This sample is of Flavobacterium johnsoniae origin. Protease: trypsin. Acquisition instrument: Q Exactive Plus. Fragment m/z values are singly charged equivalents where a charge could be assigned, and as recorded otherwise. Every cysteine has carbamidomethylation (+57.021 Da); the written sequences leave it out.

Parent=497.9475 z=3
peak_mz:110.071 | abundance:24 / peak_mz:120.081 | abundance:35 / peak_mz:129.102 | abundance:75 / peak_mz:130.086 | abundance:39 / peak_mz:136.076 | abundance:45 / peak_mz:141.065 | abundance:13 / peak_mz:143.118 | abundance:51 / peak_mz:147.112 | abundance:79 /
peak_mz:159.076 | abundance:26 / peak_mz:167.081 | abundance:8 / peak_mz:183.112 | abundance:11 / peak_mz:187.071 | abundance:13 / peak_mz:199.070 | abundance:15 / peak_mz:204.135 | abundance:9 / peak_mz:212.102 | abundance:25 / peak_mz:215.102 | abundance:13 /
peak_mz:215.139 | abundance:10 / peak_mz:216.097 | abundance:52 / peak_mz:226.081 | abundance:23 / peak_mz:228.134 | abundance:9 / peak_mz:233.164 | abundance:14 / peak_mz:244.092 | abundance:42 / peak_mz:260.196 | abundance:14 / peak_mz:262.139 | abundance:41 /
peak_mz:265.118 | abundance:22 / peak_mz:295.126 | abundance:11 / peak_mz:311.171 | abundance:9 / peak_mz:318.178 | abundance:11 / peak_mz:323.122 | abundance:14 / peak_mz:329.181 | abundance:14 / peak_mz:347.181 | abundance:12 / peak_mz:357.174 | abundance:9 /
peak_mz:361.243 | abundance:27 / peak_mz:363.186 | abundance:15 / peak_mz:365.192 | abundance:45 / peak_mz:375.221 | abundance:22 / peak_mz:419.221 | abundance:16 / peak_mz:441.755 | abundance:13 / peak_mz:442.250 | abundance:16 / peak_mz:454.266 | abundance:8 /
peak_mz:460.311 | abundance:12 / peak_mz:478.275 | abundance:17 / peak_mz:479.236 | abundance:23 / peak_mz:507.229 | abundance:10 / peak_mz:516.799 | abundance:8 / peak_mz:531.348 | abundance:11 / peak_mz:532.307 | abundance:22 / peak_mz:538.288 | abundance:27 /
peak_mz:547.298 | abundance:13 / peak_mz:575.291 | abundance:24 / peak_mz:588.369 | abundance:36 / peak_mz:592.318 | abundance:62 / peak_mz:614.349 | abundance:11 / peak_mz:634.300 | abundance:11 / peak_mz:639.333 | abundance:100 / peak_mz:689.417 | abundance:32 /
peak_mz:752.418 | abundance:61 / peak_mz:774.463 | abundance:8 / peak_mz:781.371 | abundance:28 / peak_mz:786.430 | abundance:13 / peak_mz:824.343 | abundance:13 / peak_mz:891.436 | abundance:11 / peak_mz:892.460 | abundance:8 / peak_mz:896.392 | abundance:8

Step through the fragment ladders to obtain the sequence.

The precursor at m/z 497.9475, charge 3+, has a neutral mass of 1490.821 Da.

y ions: C-terminus first, starting mass water plus a proton (19.018):
y1 147.112: +128.094 = K
y2 260.196: +113.084 = L/I
y3 361.243: +101.047 = T
y4 460.311: +99.068 = V
y5 531.348: +71.037 = A
y6 588.369: +57.021 = G
y7 689.417: +101.048 = T
Intact peptide (MH+) less the final y ion: 802.41 = a gap of unknown composition

b series, N-terminal residue first, counted from a proton (1.007):
b2 228.134: +227.127 = possibly A + R, or L/I + N, or Q + V (order not shown)
b3 365.192: +137.058 = H
b4 478.275: +113.083 = L/I
b5 592.318: +114.043 = N

Across the two ladders, b 592.318 to the complement of y 689.417: 211.10 = possibly N + P (order not shown)

Reading, N- to C-terminus: [227.127 Da]HLN[211.10 Da]TGAVTLK (unresolved stretches are given as masses). L is written for L/I.

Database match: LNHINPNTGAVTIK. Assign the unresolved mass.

- LN: calculated 227.127, observed 227.127
- PN: calculated 211.096, observed 211.10
Total: 1490.821 Da calculated, 1490.821 Da from the precursor.

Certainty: firm
Peak assignments: 110.071 H immonium; 129.102 y(1)-H2O; 130.086 y(1)-NH3; 147.112 y(1); 228.134 b(2); 260.196 y(2); 329.181 TGAV internal; 347.181 b(3)-H2O; 361.243 y(3); 365.192 b(3); 441.755 y(9)-H2O++; 442.250 y(9)-NH3++; 460.311 y(4); 478.275 b(4); 479.236 NHIN internal; 531.348 y(5); 575.291 b(5)-NH3; 588.369 y(6); 592.318 b(5); 689.417 y(7); 786.430 y(8)-NH3